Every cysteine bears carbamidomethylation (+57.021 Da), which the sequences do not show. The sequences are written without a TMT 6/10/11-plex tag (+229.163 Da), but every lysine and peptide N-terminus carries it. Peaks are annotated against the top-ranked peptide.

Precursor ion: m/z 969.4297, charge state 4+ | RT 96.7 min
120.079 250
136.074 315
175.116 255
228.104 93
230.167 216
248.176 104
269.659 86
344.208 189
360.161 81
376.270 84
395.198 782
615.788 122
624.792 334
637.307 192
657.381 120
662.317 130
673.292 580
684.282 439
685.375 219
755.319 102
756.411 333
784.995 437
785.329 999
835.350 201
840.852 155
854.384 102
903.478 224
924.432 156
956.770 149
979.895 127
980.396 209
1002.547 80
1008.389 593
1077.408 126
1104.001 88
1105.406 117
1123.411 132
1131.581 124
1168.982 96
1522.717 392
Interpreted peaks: y1 = 175.116; y3 = 395.198; y8 = 1008.389; y9 = 1123.411; y14²⁺ = 835.350; y20³⁺ = 784.995; b2 = 344.208; b5 = 685.375; b6 = 756.411; b7 = 903.478; b8 = 1002.547; b9 = 1131.581; b12 = 1522.717; y9-H2O = 1105.406; a5 = 657.381; int PRDAED = 684.282; imm(F) = 120.079; imm(Y) = 136.074; tag ion = 230.167; y20³⁺ M+1 = 785.329
Likeliest peptide: GGPPFAFVEFEDPRDAEDAVYGRDGYDYDGYR
Match confidence: good, 90%
Modifications: only the fixed ones; Molecular formula: C172[13C]4H241N42[15N]O57; Theoretical neutral mass: 3873.7386 Da; Explained intensity: 67%; Organism: Mus musculus; Neutral mass: 3873.690 Da; Order not fixed by the main ion series: G1-G2, P3-F5, F10-D12, P13-D18, A19-R23, G25-D29, G30-Y31

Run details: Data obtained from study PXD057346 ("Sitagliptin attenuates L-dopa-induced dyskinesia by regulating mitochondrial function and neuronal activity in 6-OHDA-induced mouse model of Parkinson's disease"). Taxon: Mus musculus. The sample: run type: fraction series; material: striatum; mixed conditions: vehicle + L-dopa and sitagliptin + L-dopa; fraction: fraction 09. The sample was digested using trypsin. Instrument = Orbitrap Exploris 240; fragmentation = HCD.